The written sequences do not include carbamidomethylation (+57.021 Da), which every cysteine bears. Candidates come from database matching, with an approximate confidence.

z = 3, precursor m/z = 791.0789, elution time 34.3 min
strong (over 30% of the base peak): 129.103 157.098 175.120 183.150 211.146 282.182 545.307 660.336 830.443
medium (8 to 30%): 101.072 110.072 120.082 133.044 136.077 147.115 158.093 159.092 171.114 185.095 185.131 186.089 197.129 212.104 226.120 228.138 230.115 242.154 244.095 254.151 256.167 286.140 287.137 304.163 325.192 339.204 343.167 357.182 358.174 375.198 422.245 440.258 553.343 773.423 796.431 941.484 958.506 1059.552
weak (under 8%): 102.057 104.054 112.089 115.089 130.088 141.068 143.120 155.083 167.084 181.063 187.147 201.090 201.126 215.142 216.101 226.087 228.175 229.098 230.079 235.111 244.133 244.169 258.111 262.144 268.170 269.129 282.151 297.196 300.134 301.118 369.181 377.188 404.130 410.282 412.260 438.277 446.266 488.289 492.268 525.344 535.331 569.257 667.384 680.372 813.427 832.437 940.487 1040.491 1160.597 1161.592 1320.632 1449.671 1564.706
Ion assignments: y1 +R 175.120, y2 +E 304.163, y3 +A 375.198, y4 +L 488.289, y5 +G 545.307, y6 +D 660.336, y7 +L 773.423, y8 +G 830.443, y9 +Q 958.506, y10 +T 1059.552, y11 +T 1160.597, y12 +C 1320.632, y13 +E 1449.671, b2 +GV 157.098, b3 +V 256.167, y1-NH3 158.093, y2-NH3 287.137, y3-NH3 358.174, y9-H2O 940.487, y9-NH3 941.484, a2 129.103, a3 228.175, int AGT-H2O 212.104, int AGT 230.115, int PLA 282.182, int GLD 286.140, int PLAG 339.204, int GLDG 343.167, int LNE 357.182, Imm-Q 101.072, Imm-E 102.057, Imm-R-NH3 112.089, Imm-C(cam) 133.044, y11 isotope 1161.592
Ranking:
1) GVVPLAGTLNECTTQGLDGLAER, 99%
Modified residues: only the fixed ones
Mass error: +12.6 ppm
Share of listed intensity explained: 51%
Bonds covered: 15 of 22
Taxon: Clonorchis sinensis

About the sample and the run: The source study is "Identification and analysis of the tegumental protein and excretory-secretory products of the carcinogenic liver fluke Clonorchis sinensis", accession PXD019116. Species listed for the study: Rattus norvegicus and Clonorchis sinensis. Recorded for this sample: time: adult stage. Protease used: trypsin. Instrument used: LTQ Orbitrap Elite.